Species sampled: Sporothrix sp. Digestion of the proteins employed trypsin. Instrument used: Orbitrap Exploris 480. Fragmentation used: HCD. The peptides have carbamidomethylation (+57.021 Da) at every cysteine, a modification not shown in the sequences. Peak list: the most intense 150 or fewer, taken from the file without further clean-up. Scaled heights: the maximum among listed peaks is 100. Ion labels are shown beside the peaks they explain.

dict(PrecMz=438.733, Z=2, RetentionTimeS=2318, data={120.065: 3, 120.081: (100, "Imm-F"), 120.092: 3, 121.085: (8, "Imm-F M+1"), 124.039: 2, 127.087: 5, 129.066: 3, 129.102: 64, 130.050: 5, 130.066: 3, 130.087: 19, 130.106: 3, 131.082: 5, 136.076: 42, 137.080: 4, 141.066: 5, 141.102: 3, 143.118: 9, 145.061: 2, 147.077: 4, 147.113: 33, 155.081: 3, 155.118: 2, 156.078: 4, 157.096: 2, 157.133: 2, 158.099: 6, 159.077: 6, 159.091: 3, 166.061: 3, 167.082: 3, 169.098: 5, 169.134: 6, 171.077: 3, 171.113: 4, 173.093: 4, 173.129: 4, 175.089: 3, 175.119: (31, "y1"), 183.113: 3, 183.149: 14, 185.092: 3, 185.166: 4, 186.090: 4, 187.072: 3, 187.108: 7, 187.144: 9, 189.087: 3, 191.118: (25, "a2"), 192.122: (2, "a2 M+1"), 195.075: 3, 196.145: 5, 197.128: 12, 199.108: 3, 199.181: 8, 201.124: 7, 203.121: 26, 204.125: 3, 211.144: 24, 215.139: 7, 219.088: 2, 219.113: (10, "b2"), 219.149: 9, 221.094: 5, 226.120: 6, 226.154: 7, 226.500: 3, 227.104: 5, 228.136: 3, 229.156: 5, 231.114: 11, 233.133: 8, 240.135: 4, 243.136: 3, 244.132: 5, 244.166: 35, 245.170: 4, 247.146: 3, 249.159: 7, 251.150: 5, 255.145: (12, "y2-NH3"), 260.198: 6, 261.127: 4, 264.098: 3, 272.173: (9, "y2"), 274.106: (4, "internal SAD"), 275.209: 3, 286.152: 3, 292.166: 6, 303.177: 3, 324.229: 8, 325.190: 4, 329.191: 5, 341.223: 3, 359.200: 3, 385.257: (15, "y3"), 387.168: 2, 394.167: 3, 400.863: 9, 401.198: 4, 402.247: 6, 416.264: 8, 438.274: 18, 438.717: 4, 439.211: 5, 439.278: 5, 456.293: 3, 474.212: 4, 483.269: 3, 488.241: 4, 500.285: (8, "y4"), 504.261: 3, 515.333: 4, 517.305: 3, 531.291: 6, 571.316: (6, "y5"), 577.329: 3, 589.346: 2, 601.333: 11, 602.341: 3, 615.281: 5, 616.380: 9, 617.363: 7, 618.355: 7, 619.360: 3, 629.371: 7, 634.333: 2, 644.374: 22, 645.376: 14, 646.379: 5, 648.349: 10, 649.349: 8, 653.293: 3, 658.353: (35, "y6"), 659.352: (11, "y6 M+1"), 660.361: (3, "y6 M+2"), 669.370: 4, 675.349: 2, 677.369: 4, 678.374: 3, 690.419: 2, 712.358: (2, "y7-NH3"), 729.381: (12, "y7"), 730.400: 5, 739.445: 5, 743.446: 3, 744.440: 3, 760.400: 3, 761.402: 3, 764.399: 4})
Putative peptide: FASADLPR
ID confidence: confident, 99%
Other contenders: none close
Modified residues: none
Calculated mass: 875.4501 Da
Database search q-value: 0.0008